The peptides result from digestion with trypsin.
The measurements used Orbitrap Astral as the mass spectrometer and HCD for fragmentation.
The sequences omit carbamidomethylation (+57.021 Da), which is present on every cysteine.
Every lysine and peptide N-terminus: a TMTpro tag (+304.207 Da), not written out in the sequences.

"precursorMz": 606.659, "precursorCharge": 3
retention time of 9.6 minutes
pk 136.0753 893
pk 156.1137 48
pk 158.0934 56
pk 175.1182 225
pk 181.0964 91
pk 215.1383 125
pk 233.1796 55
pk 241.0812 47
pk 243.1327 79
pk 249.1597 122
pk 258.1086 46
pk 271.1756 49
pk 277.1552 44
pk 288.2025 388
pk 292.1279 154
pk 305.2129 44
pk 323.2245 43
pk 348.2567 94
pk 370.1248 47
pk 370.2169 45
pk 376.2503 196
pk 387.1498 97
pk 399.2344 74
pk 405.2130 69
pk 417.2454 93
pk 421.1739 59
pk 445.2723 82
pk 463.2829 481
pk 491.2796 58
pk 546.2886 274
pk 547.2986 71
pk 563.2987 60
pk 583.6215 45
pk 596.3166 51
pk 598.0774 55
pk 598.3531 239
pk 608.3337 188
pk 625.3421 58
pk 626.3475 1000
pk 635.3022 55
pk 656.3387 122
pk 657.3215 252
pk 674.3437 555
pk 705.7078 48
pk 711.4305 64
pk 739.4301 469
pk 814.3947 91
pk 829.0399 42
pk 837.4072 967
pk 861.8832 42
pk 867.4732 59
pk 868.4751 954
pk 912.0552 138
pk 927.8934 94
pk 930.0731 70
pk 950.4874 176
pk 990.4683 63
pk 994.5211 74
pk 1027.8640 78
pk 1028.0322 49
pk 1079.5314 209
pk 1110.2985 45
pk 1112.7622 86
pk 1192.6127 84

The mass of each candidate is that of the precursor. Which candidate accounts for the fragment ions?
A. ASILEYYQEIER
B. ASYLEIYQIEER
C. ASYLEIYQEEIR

Choose C, ASYLEIYQEEIR.

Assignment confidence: secure, 99%
Peaks accounted for: 136.0753 is imm(Y); 158.0934 is y1-NH3+; 175.1182 is y1+; 215.1383 is internal LE-CO; 243.1327 is internal LE; 249.1597 is internal YL-CO; 258.1086 is internal QE; 271.1756 is y2-NH3+; 277.1552 is internal YL; 288.2025 is y2+; 292.1279 is internal YQ; 305.2129 is intact tag; 348.2567 is a1+; 376.2503 is b1+; 387.1498 is internal QEE; 399.2344 is y3-H2O+; 405.2130 is internal IYQ; 417.2454 is y3+; 421.1739 is internal YQE; 445.2723 is b2-H2O+; 463.2829 is b2+; 546.2886 is y4+; 598.3531 is a3+; 608.3337 is b3-H2O+; 626.3475 is b3+; 656.3387 is y5-H2O+; 657.3215 is y5-NH3+; 674.3437 is y5+; 711.4305 is a4+; 739.4301 is b4+; 837.4072 is y6+; 868.4751 is b5+; 950.4874 is y7+; 1079.5314 is y8+; 1192.6127 is y9+